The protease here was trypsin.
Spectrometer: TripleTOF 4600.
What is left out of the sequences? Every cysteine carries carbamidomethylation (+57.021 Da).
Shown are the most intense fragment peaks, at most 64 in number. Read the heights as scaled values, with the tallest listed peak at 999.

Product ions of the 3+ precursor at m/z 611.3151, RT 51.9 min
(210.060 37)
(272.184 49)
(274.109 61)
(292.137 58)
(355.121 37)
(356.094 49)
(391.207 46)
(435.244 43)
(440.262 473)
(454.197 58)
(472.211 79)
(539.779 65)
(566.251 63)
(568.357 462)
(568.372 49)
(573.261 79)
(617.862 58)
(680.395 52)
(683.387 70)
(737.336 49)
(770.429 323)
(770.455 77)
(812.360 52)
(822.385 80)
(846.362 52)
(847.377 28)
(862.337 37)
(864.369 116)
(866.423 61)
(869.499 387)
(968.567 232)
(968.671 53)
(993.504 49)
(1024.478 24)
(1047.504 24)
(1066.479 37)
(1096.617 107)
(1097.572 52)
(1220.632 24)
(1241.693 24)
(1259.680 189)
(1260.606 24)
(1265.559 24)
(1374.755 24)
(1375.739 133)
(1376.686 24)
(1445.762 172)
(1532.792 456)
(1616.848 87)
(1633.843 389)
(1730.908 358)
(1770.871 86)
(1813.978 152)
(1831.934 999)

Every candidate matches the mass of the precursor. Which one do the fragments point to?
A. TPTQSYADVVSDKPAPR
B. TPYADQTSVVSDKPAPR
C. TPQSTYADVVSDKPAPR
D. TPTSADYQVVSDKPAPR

D fits best. Count of matched b and y ions: 10 for A, 9 for B, 9 for C and 14 for D.

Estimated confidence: firm, 99%
Identified fragments: y8^2 = 435.244; y4 = 440.262; PTSAD internal = 472.211; y5 = 568.357; b6 = 573.261; y6 = 683.387; y7 = 770.429; b8-H2O = 846.362; b8 = 864.369; y8 = 869.499; y9 = 968.567; y10 = 1096.617; y11-H2O = 1241.693; y11 = 1259.680; y13 = 1445.762; y14 = 1532.792; y15 = 1633.843; y16 = 1730.908; precursor = 1831.934